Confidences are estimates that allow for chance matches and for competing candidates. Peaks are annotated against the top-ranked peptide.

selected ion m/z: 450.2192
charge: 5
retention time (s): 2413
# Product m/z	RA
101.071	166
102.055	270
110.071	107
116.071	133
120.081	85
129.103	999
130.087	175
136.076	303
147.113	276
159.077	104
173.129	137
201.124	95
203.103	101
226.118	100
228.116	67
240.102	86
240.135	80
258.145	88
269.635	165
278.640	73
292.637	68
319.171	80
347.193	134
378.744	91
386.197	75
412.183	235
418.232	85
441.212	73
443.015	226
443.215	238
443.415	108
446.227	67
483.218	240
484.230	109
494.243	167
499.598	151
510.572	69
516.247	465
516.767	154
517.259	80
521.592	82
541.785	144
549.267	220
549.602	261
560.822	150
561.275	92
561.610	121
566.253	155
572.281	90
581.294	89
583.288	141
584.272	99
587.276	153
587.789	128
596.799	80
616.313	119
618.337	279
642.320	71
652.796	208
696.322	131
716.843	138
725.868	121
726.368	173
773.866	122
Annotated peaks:
y1 147.11
y3 347.19
y4 418.23
y5 581.29
y6 696.32
y8 2+ 494.24
y10 2+ 587.28
y11 2+ 652.80
y12 2+ 716.84
y13 2+ 773.87
y13 3+ 516.25
y14 3+ 549.27
y1-H2O 129.10
y1-NH3 130.09
y2-H2O 258.15
b4-H2O 412.18
b5-H2O 483.22
b6-H2O 584.27
b6-H2O 2+ 292.64
a1 102.06
a2 159.08
imm. Y 136.08
y14 3+ iso1 549.60
Interpretation: EGKDATVNKMGEYKDYAAEK
Conf.: 99%
Calculated mass: 2246.0525 Da; Error: +3.2 ppm; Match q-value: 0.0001

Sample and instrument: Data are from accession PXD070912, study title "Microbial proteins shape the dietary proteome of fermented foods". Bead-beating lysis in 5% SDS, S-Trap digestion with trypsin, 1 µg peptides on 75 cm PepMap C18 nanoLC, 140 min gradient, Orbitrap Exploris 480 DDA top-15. Sample conditions: material: tempeh; extract: SDS lysate, S-Trap tryptic peptides. Protease used: trypsin. Spectra were acquired by HCD fragmentation; the instrument was Orbitrap Exploris 480.